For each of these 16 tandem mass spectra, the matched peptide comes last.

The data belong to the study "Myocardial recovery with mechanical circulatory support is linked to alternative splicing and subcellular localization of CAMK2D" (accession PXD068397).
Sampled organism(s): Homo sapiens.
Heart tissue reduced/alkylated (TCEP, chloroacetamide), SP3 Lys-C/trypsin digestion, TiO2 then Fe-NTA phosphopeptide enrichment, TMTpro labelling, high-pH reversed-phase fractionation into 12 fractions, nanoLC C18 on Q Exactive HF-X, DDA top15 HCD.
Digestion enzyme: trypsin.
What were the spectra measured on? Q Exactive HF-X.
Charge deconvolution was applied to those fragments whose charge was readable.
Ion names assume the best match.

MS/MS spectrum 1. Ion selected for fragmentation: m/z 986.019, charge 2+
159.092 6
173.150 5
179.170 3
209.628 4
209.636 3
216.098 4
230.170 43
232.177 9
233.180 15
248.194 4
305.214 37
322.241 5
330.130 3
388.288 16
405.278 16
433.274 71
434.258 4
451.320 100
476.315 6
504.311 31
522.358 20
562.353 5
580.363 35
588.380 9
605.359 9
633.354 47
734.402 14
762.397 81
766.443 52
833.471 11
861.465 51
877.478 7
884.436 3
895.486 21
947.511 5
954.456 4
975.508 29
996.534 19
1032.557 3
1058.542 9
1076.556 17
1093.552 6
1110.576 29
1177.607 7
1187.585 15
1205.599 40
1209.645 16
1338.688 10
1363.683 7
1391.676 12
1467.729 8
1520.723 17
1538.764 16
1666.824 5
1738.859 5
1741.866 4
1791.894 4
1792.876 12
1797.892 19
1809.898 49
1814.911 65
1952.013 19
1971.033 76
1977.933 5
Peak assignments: {"immonium W": 159.092, "NT internal": 216.098, "whole tag": 305.214, "AEE internal": 330.130, "a1": 405.278, "b1": 433.274, "y1": 451.320, "a2": 476.315, "b2": 504.311, "y2-H2O": 562.353, "y2": 580.363, "a3": 605.359, "b3": 633.354, "a4": 734.402, "b4": 762.397, "y3": 766.443, "a5": 833.471, "b5": 861.465, "y4-H2O": 877.478, "y4": 895.486, "a6": 947.511, "b6": 975.508, "y5": 996.534, "b7-H2O": 1058.542, "b7": 1076.556, "y6-NH3": 1093.552, "y6": 1110.576, "a8": 1177.607, "b8-H2O": 1187.585, "b8": 1205.599, "y7": 1209.645, "y8": 1338.688, "a9": 1363.683, "b9": 1391.676, "y9": 1467.729, "b10": 1520.723, "y10": 1538.764, "prec": 1971.033}
Match: (+304.21)-QAEEVNTEWEK(+304.21)
Conf.: 99%
Calculated monoisotopic mass: 1970.0242 Da | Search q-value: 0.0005 | Order taken from the database: none

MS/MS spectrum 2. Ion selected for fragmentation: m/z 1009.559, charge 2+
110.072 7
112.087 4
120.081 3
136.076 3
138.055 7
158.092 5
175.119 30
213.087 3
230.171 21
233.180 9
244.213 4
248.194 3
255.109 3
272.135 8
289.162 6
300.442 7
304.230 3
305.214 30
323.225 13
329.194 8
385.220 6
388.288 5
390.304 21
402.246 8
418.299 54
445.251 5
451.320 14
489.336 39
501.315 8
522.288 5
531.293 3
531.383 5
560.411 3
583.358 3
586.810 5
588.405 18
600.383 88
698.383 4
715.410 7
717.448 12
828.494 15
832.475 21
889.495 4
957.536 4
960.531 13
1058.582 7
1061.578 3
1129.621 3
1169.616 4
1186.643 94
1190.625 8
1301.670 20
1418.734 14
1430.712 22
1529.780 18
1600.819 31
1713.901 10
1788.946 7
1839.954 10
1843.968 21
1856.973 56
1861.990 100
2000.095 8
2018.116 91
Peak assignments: {"immonium R-NH3": 112.087, "y1-NH3": 158.092, "y1": 175.119, "y2-NH3": 272.135, "y2": 289.162, "whole tag": 305.214, "y3-NH3": 385.220, "a1": 390.304, "y3": 402.246, "b1": 418.299, "b2": 489.336, "y4": 501.315, "a3": 560.411, "y5-NH3": 583.358, "b3": 588.405, "y5": 600.383, "y6-NH3": 698.383, "y6": 715.410, "b4": 717.448, "y7": 828.494, "b5": 832.475, "b6": 889.495, "y8": 957.536, "b7": 960.531, "y9": 1058.582, "b8": 1061.578, "y10": 1129.621, "y11-NH3": 1169.616, "y11": 1186.643, "b9": 1190.625, "y12": 1301.670, "b11": 1418.734, "y13": 1430.712, "y14": 1529.780, "y15": 1600.819, "prec": 2018.116}
Match: (+304.21)-LAVEDGATEIDVVINR
Conf.: 99%
Calculated monoisotopic mass: 2017.1016 Da | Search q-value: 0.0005 | Order taken from the database: none

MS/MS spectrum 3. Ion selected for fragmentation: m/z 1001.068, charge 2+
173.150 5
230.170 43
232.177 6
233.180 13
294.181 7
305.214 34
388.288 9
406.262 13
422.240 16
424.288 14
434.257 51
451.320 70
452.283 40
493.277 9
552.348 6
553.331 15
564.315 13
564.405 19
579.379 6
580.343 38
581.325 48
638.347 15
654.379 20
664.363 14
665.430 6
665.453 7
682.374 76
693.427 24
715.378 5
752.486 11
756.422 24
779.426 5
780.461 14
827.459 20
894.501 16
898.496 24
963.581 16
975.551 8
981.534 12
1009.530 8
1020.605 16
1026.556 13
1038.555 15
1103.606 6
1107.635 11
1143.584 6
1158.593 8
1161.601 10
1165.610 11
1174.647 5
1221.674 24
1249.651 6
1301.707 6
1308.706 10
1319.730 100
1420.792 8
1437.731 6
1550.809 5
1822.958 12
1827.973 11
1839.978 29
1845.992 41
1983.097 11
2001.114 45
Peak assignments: {"whole tag": 305.214, "a1": 424.288, "y1": 451.320, "b1": 452.283, "a2": 552.348, "y2": 564.405, "b2": 580.343, "a3": 665.430, "y3": 665.453, "b3": 693.427, "y4": 752.486, "b4": 780.461, "b5": 894.501, "y6": 963.581, "b6": 981.534, "y7": 1020.605, "b7": 1038.555, "y8": 1107.635, "y9": 1221.674, "b9": 1249.651, "y10": 1308.706, "b11": 1437.731, "b12": 1550.809}
Match: (+304.21)-FQLSNSGPNSTIK(+304.21)
Conf.: 99%
Calculated monoisotopic mass: 2000.1188 Da | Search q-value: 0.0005 | Order taken from the database: P8-N9

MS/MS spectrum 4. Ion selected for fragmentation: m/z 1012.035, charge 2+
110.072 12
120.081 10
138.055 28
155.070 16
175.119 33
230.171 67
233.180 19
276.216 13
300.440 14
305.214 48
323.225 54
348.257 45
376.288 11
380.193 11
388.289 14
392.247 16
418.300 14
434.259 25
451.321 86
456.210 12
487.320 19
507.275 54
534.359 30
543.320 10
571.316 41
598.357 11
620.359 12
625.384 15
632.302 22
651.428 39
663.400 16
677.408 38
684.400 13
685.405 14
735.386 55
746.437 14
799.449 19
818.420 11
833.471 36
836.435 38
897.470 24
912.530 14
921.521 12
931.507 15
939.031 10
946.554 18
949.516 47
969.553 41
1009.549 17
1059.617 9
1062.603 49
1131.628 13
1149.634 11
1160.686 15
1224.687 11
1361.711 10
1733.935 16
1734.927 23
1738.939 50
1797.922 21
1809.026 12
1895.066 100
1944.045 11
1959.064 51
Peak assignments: {"whole tag": 305.214, "b1": 392.247, "y1": 451.321, "b2": 507.275, "y2-CH4SO": 534.359, "y2": 598.357, "b3": 620.359, "y3-CH4SO": 663.400, "b4": 735.386, "b5-H2O": 818.420, "b5": 836.435, "y5-CH4SO": 897.470, "a6": 921.521, "b6-H2O": 931.507, "b6": 949.516, "b7": 1062.603, "b8-H2O": 1131.628, "b8": 1149.634, "y8-CH4SO": 1224.687, "b10-CH4SO": 1361.711}
Match: (+304.21)-SDLDTLLSM(+15.99)EM(+15.99)K(+304.21)
Conf.: 99%
Calculated monoisotopic mass: 2022.0510 Da | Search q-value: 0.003 | Order taken from the database: M9-E10

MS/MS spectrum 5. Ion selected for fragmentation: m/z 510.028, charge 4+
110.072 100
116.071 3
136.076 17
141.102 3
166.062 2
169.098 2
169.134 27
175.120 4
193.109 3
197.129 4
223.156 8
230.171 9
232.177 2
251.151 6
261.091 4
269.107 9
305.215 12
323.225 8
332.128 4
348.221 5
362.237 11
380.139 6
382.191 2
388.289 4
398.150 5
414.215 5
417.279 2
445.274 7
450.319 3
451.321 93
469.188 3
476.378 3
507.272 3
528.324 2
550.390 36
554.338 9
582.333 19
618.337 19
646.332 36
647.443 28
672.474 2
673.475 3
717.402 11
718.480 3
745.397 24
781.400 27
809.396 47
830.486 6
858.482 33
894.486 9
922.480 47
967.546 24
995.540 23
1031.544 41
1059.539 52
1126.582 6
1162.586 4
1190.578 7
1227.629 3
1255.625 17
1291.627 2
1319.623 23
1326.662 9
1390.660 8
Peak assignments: {"immonium H": 110.072, "immonium Y": 136.076, "AP-CO internal": 141.102, "AP internal": 169.098, "PV-CO internal": 169.134, "PV internal": 197.129, "LH-CO internal": 223.156, "LH internal": 251.151, "ME internal": 261.091, "HM internal": 269.107, "whole tag": 305.215, "MEA internal": 332.128, "b1": 362.237, "HME-H2O internal": 380.139, "LHM internal": 382.191, "HME internal": 398.150, "HYL internal": 414.215, "b2-CH4SO": 445.274, "y1": 451.321, "HMEA internal": 469.188, "y2": 550.390, "b3-CH4SO": 582.333, "a3": 618.337, "b3": 646.332, "y3": 647.443, "y4": 718.480, "b4-CH4SO": 745.397, "a4": 781.400, "b4": 809.396, "b5-CH4SO": 858.482, "a5": 894.486, "b5": 922.480, "b6-CH4SO": 995.540, "a6": 1031.544, "b6": 1059.539, "b7-CH4SO": 1126.582, "a7": 1162.586, "b7": 1190.578, "b8-CH4SO": 1255.625, "a8": 1291.627, "b8": 1319.623, "b9-CH4SO": 1326.662, "b9": 1390.660}
Match: (+304.21)-GM(+15.99)HYLHMEAPVK(+304.21)
Conf.: 99%
Calculated monoisotopic mass: 2036.0833 Da | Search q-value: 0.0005 | Order taken from the database: M2-H3

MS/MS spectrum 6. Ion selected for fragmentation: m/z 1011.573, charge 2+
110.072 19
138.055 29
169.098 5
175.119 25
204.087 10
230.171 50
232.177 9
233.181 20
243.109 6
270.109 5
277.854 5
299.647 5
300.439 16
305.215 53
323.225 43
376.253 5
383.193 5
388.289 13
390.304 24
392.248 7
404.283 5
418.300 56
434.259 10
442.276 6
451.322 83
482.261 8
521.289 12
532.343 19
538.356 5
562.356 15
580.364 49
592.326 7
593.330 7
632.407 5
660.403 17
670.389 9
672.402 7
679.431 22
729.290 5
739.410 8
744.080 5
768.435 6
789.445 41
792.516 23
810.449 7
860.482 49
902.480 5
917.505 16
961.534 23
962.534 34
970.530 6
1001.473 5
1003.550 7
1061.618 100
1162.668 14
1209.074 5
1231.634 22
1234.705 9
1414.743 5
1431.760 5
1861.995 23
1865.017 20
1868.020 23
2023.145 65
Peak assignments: {"NQ internal": 243.109, "PGD internal": 270.109, "whole tag": 305.215, "PGDI internal": 383.193, "a1": 390.304, "b1": 418.300, "y1": 451.322, "PGDIV internal": 482.261, "b2": 532.343, "y2-H2O": 562.356, "y2": 580.364, "a3": 632.407, "b3": 660.403, "y3": 679.431, "b4": 789.445, "y4": 792.516, "b5": 860.482, "b6": 961.534, "y7": 1061.618, "y8": 1162.668}
Match: (+304.21)-INQEATPGDIVEK(+304.21)
Conf.: 99%
Calculated monoisotopic mass: 2021.1290 Da | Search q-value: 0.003 | Order taken from the database: P7-D9

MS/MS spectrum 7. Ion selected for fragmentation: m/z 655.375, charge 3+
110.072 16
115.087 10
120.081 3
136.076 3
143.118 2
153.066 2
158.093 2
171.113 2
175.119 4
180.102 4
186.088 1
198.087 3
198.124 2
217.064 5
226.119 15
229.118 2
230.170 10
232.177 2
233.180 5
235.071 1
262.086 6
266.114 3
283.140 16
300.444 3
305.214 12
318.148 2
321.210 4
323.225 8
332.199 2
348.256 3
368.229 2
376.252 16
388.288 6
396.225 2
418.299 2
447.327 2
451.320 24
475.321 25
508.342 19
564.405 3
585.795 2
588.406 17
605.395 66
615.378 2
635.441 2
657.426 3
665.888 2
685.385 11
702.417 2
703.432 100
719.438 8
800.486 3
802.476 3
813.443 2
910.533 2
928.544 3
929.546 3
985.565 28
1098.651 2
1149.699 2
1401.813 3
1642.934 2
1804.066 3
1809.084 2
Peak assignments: {"GL-CO internal": 143.118, "QG-CO internal": 158.093, "GL internal": 171.113, "QG internal": 186.088, "PQ-CO internal": 198.124, "PQ internal": 226.119, "LD internal": 229.118, "M(+15.99)N internal": 262.086, "PQG internal": 283.140, "whole tag": 305.214, "GLM(+15.99) internal": 318.148, "a1": 348.256, "b1": 376.252, "PQGL internal": 396.225, "a2": 447.327, "y1": 451.320, "b2": 475.321, "y2": 508.342, "b3": 588.406, "y3": 605.395, "y4-NH3": 702.417, "b4": 703.432, "y4": 719.438, "b5": 800.486, "y5-CH4SO": 802.476, "b6-H2O": 910.533, "b6": 928.544, "b6 iso1": 929.546, "b7": 985.565, "b8": 1098.651}
Match: (+304.21)-AVLDPQGLM(+15.99)NPGK(+304.21)
Conf.: 99%
Calculated monoisotopic mass: 1963.1058 Da | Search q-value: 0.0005 | Order taken from the database: none

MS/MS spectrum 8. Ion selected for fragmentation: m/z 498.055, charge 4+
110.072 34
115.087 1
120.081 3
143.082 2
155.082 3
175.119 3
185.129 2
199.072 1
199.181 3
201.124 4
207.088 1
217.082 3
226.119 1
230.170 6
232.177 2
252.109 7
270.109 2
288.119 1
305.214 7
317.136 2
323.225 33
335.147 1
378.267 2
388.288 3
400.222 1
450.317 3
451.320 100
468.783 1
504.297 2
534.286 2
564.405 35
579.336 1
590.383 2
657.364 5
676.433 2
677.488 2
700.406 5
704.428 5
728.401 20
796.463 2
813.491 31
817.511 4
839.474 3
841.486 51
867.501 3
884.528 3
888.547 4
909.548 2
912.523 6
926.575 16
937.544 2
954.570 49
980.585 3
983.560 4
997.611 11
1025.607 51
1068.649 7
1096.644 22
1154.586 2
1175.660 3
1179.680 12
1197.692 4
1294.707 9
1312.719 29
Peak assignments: {"immonium H": 110.072, "AA-CO internal": 115.087, "AA internal": 143.082, "AL internal": 185.129, "TD-H2O internal": 199.072, "TD internal": 217.082, "ATD-H2O internal": 270.109, "ATD internal": 288.119, "whole tag": 305.214, "NTAL internal": 400.222, "y1": 451.320, "b6-H2O++": 468.783, "b7-H2O++": 504.297, "y2": 564.405, "b3": 657.364, "y3": 677.488, "a4": 700.406, "b4": 728.401, "a5": 813.491, "b5": 841.486, "a6": 926.575, "b6-NH3": 937.544, "b6": 954.570, "a7": 997.611, "b7": 1025.607, "a8": 1068.649, "b8": 1096.644, "b9-H2O": 1179.680, "b9": 1197.692, "b10-H2O": 1294.707, "b10": 1312.719}
Match: (+304.21)-HNTALLAATDLLK(+304.21)
Conf.: 99%
Calculated monoisotopic mass: 1988.1916 Da | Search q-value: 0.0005 | Order taken from the database: H1-T3

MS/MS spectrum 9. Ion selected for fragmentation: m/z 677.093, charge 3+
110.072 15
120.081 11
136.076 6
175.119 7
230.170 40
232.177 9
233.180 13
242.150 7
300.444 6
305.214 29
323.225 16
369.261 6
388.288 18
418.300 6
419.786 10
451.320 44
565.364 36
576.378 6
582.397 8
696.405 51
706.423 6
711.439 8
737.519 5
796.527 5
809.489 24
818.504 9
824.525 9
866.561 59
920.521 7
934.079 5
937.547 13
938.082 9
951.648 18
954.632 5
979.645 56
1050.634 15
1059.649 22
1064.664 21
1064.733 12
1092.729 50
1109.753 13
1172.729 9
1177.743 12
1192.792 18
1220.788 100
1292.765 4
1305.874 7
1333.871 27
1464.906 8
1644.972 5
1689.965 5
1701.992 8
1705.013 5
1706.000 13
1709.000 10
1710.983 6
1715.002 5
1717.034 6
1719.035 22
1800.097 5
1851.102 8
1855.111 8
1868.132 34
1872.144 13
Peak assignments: {"LQ internal": 242.150, "whole tag": 305.214, "b1++": 369.261, "y1": 451.320, "y2": 565.364, "y3": 696.405, "b1": 737.519, "y4": 809.489, "b2": 866.561, "y5-NH3": 920.521, "y5": 937.547, "a3": 951.648, "b3": 979.645, "y6": 1050.634, "a4": 1064.733, "b4": 1092.729, "a5": 1192.792, "b5": 1220.788, "y8": 1292.765, "a6": 1305.874, "b6": 1333.871, "b7": 1464.906}
Match: (+304.21)-K(+304.21)EILQIMNK(+304.21)
Conf.: 99%
Calculated monoisotopic mass: 2028.2587 Da | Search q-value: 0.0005 | Order taken from the database: none

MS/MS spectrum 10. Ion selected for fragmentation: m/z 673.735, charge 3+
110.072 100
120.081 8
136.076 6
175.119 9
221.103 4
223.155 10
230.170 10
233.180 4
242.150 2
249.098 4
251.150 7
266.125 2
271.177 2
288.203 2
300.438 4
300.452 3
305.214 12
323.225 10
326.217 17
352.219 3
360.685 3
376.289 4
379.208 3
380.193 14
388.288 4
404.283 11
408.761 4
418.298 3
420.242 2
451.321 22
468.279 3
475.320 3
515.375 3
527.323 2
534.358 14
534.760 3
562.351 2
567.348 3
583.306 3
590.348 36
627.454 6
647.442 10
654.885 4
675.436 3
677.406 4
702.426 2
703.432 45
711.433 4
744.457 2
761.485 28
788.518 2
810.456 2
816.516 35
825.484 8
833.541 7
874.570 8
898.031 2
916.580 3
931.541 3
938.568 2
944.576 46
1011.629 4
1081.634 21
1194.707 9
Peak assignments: {"immonium H": 110.072, "HI-CO internal": 223.155, "LQ internal": 242.150, "HI internal": 251.150, "QH internal": 266.125, "whole tag": 305.214, "a1": 376.289, "LQH internal": 379.208, "b1": 404.283, "y1": 451.321, "b2": 475.320, "y2-CH4SO": 534.358, "a3": 562.351, "b3": 590.348, "y3-CH4SO": 647.442, "b9++": 654.885, "a4": 675.436, "b10-H2O++": 702.426, "b4": 703.432, "y4-CH4SO": 761.485, "a5": 788.518, "b5": 816.516, "y4": 825.484, "y5-CH4SO": 874.570, "a6": 916.580, "y5": 938.568, "b6": 944.576, "y6-CH4SO": 1011.629, "b7": 1081.634}
Match: (+304.21)-VADLLQHINLM(+15.99)K(+304.21)
Conf.: 99%
Calculated monoisotopic mass: 2018.1844 Da | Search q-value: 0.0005 | Order taken from the database: L10-M11

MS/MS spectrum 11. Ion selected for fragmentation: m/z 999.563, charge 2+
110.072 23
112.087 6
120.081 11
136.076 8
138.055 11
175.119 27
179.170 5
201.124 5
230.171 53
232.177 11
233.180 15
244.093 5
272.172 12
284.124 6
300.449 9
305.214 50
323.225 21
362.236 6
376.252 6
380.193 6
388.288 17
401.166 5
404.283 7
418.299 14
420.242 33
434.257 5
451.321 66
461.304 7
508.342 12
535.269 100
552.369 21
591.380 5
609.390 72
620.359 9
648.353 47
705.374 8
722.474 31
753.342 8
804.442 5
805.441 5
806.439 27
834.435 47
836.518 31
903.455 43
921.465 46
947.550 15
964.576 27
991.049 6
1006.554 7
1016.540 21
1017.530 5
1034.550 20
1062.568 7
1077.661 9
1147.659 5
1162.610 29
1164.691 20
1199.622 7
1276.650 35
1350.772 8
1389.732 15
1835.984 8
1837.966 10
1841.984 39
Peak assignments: {"SI internal": 201.124, "whole tag": 305.214, "b1": 420.242, "y1": 451.321, "b2": 535.269, "y2": 552.369, "y3-H2O": 591.380, "y3": 609.390, "a3": 620.359, "b3": 648.353, "y4": 722.474, "a4": 806.439, "b4": 834.435, "y5": 836.518, "b5-H2O": 903.455, "b5": 921.465, "y6-NH3": 947.550, "y6": 964.576, "prec-NH3++": 991.049, "a6": 1006.554, "b6-H2O": 1016.540, "b6": 1034.550, "y7": 1077.661, "y8-NH3": 1147.659, "b7": 1162.610, "y8": 1164.691, "b8": 1276.650, "y9": 1350.772, "b9": 1389.732}
Match: (+304.21)-DDLWSIQNLGTK(+304.21)
Conf.: 99%
Calculated monoisotopic mass: 1997.1079 Da | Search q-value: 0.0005 | Order taken from the database: none

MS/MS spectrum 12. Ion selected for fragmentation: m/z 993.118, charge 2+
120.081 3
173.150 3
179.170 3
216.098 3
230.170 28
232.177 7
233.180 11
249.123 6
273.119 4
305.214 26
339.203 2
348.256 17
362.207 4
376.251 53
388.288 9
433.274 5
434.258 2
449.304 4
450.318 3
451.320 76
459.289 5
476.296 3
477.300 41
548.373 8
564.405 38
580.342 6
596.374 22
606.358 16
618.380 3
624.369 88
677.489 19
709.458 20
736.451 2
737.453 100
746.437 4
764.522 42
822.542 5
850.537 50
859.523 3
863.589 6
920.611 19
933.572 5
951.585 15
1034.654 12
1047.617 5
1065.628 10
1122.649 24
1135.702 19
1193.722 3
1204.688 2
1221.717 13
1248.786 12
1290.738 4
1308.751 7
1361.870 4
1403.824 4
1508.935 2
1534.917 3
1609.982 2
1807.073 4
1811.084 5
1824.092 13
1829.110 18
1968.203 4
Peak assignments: {"immonium F": 120.081, "TN internal": 216.098, "TF internal": 249.123, "TNG internal": 273.119, "whole tag": 305.214, "a1": 348.256, "TFI internal": 362.207, "b1": 376.251, "a2": 449.304, "y1": 451.320, "b2-H2O": 459.289, "b2": 477.300, "y2": 564.405, "a3": 596.374, "b3-H2O": 606.358, "b3": 624.369, "y3": 677.489, "a4": 709.458, "b4": 737.453, "y4": 764.522, "a5": 822.542, "b5": 850.537, "y5": 863.589, "y6": 920.611, "b6-H2O": 933.572, "b6": 951.585, "y7": 1034.654, "b7-H2O": 1047.617, "b7": 1065.628, "b8": 1122.649, "y8": 1135.702, "a9": 1193.722, "b9-NH3": 1204.688, "b9": 1221.717, "y9": 1248.786, "b10-H2O": 1290.738, "b10": 1308.751, "y10": 1361.870, "b11-H2O": 1403.824, "y11": 1508.935, "b12": 1534.917, "y12": 1609.982}
Match: (+304.21)-ATFIITNGVSLLK(+304.21)
Conf.: 99%
Calculated monoisotopic mass: 1984.2218 Da | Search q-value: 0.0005 | Order taken from the database: none

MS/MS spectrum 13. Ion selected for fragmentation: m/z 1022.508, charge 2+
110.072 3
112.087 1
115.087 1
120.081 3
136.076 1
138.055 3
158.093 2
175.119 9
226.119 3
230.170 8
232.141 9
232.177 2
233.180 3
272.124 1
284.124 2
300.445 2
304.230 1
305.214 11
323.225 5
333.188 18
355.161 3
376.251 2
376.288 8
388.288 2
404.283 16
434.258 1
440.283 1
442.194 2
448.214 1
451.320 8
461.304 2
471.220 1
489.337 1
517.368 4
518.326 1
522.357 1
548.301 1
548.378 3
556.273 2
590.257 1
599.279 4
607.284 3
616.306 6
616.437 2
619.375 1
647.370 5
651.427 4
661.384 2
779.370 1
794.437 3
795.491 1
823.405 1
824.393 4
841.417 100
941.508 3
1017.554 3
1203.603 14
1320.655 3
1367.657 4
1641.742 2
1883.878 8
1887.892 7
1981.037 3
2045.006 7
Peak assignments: {"immonium R-NH3": 112.087, "immonium F": 120.081, "y1-NH3": 158.093, "y1": 175.119, "PQ internal": 226.119, "PAD internal": 284.124, "whole tag": 305.214, "y3": 333.188, "PADA internal": 355.161, "a1": 376.288, "b1": 404.283, "PADAS internal": 442.194, "y4": 448.214, "b2": 461.304, "b3": 518.326, "y6-NH3": 599.279, "y6": 616.306, "a4": 619.375, "b4": 647.370, "b5": 794.437, "y8-H2O": 823.405, "y8-NH3": 824.393, "y8": 841.417, "b6": 941.508, "b8": 1203.603}
Match: (+304.21)-VGGEFFFDPQPADASR
Conf.: 99%
Calculated monoisotopic mass: 2043.0022 Da | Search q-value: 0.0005 | Order taken from the database: F7-D8, P9-Q10, P11-A12, A14-S15

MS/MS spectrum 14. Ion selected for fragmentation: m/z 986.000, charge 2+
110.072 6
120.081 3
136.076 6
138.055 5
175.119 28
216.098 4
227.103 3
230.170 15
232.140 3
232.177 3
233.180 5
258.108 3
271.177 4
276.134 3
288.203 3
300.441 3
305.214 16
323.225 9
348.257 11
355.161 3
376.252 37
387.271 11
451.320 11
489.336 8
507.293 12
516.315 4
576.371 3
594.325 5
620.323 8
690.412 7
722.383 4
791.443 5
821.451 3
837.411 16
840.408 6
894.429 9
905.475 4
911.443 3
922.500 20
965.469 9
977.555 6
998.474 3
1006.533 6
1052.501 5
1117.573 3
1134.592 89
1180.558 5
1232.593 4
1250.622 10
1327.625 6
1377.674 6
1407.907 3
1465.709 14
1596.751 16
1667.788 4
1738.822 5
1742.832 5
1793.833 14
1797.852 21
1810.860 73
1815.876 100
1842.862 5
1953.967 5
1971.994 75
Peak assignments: {"immonium F": 120.081, "y1": 175.119, "GAS internal": 216.098, "y2-NH3": 271.177, "y2": 288.203, "whole tag": 305.214, "a1": 348.257, "b1": 376.252, "y3": 387.271, "b2": 507.293, "y4": 516.315, "b3": 594.325, "b4": 722.383, "y6": 791.443, "b5": 837.411, "b6": 894.429, "b7": 965.469, "y8": 1006.533, "b8": 1052.501, "y10-NH3": 1117.573, "y10": 1134.592, "b9": 1180.558, "y11-NH3": 1232.593, "b10": 1327.625, "y12": 1377.674}
Match: (+304.21)-AMSQDGASQFQEVIR
Conf.: 99%
Calculated monoisotopic mass: 1969.9852 Da | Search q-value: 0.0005 | Order taken from the database: none

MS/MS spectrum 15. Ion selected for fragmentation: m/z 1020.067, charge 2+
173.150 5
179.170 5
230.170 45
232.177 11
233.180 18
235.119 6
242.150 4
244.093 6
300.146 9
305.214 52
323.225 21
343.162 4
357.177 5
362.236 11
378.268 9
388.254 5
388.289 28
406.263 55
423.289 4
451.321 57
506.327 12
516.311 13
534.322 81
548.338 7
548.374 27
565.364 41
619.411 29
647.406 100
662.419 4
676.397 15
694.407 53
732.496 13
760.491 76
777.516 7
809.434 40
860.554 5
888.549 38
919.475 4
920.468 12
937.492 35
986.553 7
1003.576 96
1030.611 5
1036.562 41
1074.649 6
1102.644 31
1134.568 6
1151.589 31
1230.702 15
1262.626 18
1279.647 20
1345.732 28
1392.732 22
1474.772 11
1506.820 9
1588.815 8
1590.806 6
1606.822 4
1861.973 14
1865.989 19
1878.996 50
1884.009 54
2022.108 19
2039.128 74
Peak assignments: {"QL internal": 242.150, "QD internal": 244.093, "whole tag": 305.214, "QDV internal": 343.162, "LQD internal": 357.177, "a1": 378.268, "b1": 406.263, "y1": 451.321, "a2": 506.327, "b2-H2O": 516.311, "b2": 534.322, "y2-NH3": 548.338, "y2": 565.364, "a3": 619.411, "b3": 647.406, "y3-H2O": 676.397, "y3": 694.407, "a4": 732.496, "b4": 760.491, "y4": 809.434, "a5": 860.554, "b5": 888.549, "y5-H2O": 919.475, "y5-NH3": 920.468, "y5": 937.492, "b6-NH3": 986.553, "b6": 1003.576, "y6": 1036.562, "a7": 1074.649, "b7": 1102.644, "y7-NH3": 1134.568, "y7": 1151.589, "b8": 1230.702, "y8-NH3": 1262.626, "y8": 1279.647, "b9": 1345.732, "y9": 1392.732, "b10": 1474.772, "b11": 1588.815, "prec": 2039.128}
Match: (+304.21)-TQLLQDVQDENK(+304.21)
Conf.: 99%
Calculated monoisotopic mass: 2038.1192 Da | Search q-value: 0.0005 | Order taken from the database: none

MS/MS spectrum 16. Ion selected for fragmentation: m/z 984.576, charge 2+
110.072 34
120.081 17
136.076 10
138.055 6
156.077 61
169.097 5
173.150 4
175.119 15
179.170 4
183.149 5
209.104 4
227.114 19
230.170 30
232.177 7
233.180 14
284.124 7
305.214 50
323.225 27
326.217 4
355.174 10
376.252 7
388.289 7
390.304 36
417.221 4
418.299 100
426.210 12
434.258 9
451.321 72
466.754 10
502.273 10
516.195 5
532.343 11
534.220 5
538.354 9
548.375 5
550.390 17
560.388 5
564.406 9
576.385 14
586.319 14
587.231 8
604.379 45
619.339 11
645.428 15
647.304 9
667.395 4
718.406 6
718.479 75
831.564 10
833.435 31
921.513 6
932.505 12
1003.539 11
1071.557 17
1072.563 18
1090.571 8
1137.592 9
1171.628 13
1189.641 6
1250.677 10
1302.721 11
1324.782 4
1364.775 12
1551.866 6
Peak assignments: {"immonium Y": 136.076, "whole tag": 305.214, "a1": 390.304, "b1": 418.299, "y1": 451.321, "PGYSE internal": 534.220, "y2": 550.390, "a2": 576.385, "b2": 604.379, "PGYSEL internal": 647.304, "y4": 718.479, "y5": 831.564, "b5": 921.513, "b7": 1137.592, "b8": 1250.677, "y10": 1364.775}
Match: (+304.21)-IWPGYSELPAVK(+304.21)
Conf.: 99%
Calculated monoisotopic mass: 1967.1377 Da | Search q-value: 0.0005 | Order taken from the database: P3-Y5, S6-E7, P9-A10